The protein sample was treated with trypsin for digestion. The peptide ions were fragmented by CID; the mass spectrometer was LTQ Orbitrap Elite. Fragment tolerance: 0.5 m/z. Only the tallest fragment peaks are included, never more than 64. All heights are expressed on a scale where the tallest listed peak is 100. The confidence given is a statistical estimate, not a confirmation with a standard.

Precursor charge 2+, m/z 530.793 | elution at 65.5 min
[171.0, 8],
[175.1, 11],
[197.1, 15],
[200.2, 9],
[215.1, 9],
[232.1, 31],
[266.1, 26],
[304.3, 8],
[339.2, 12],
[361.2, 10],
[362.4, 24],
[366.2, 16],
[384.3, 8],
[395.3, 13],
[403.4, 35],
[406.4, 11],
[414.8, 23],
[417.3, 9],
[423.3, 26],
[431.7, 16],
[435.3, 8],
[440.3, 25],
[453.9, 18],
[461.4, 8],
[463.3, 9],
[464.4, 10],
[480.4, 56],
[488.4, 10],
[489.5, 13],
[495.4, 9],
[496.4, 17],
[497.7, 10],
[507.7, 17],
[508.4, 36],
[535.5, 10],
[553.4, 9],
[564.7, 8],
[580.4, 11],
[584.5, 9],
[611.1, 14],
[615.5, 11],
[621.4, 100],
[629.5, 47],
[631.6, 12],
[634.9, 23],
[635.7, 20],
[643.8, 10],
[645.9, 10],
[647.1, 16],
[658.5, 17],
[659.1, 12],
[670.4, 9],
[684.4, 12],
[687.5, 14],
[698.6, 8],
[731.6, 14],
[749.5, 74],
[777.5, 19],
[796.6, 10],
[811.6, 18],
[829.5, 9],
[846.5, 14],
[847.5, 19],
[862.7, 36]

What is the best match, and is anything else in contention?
{"TPLQLFEGR": "secure"}

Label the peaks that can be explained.
y1 (175.1), y2 (232.1), y3 (361.2), b4-NH3 (423.3), b4 (440.3), y8^2+ (480.4), y4 (508.4), b5-H2O (535.5), b5 (553.4), y5 (621.4), y6 (749.5), b7 (829.5), y7 (862.7)

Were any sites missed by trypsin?
No missed sites.

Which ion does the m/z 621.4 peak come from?
m/z 621.4 corresponds to y5, i.e. the last 5 residues (LFEGR), charge 1+.

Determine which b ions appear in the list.
b4, b5 and b7.